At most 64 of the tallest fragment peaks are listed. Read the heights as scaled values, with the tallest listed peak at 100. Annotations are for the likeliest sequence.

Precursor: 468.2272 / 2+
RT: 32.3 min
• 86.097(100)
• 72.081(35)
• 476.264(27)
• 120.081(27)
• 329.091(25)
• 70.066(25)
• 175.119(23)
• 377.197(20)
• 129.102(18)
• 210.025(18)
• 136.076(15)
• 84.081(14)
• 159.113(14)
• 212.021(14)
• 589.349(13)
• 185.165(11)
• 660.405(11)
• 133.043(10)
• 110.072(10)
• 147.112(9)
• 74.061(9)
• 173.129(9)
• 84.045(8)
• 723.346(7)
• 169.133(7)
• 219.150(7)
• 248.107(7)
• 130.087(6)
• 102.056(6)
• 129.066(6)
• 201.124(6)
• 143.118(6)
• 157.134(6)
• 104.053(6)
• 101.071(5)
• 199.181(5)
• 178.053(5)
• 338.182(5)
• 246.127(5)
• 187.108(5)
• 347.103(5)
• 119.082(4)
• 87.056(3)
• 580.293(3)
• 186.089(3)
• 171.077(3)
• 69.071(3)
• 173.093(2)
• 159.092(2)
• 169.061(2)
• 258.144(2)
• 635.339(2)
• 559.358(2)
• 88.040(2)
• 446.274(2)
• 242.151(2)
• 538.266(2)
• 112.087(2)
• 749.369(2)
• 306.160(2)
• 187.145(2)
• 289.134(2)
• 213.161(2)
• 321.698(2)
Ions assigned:
175.119 y1
306.160 y2
377.197 y3
476.264 y4
589.349 y5
347.103 b3
289.134 y2-NH3
169.061 b2-H2O
329.091 b3-H2O
102.056 a1
185.165 internal IV-CO
213.161 internal IV
72.081 imm. V
84.045 imm. E-H2O
86.097 imm. L/I
104.053 imm. M
112.087 imm. R-NH3
133.043 imm. C(cam)
Call: EGC[Carbamidomethyl]IVAMR
Estimated confidence: 0.99
Mass error: +3.6 ppm; Bond coverage: 5 of 7; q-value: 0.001

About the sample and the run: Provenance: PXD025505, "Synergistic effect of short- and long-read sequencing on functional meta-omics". Conditions of this sample: organism: human gut metagenome; material: feces; clinical group: healthy; extract: protein fraction from sequential DNA/RNA/protein extraction, in-gel tryptic digest. Protease used: trypsin. Acquisition was done on Q Exactive HF.